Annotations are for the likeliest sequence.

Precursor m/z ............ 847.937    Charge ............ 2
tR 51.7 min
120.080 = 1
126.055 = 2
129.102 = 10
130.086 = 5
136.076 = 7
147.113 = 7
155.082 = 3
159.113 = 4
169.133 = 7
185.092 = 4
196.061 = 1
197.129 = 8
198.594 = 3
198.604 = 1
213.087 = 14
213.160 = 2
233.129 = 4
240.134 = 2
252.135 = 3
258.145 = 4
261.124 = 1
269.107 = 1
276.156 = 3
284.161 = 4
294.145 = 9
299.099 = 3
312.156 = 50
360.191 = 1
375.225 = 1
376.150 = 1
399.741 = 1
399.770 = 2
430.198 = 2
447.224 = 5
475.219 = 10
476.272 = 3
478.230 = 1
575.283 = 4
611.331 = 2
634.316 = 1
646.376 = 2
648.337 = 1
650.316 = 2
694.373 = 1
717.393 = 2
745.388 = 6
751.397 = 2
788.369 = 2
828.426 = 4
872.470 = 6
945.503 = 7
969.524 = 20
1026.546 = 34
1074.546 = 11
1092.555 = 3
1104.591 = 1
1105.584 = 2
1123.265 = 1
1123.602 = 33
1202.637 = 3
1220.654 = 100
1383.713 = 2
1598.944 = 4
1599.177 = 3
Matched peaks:
mz,ion
147.113,y1
276.156,y2
375.225,y3
476.272,y4
646.376,y6
872.470,y8
969.524,y9
1026.546,y10
1123.602,y11
1220.654,y12
1383.713,y13
213.087,b2
312.156,b3
475.219,b4
129.102,y1-H2O
130.086,y1-NH3
258.145,y2-H2O
1105.584,y11-H2O
1202.637,y12-H2O
294.145,b3-H2O
185.092,a2
284.161,a3
447.224,a4
155.082,int PG
169.133,int PV-CO
197.129,int PV
233.129,int YP-CO
252.135,int PPG
261.124,int YP
360.191,int PVY
478.230,int PGPPE
575.283,int PPGPPE
136.076,Imm-Y
Assignment: DPVYPPGPPEGLTVEK - 99%
Molecular formula: C78H119N17O25
Monoisotopic mass: 1693.8563 Da
Intensity explained: 83%
Bonds covered: 12 of 15
Measured neutral mass: 1693.859 Da
Order not shown by the fragments: D1-P2, P9-E10, G11-L12

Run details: Sample species: Schistosoma mansoni. Experimental condition: material: esophageal fragment; time: adult, 45 days after mouse infection. Protease used: trypsin.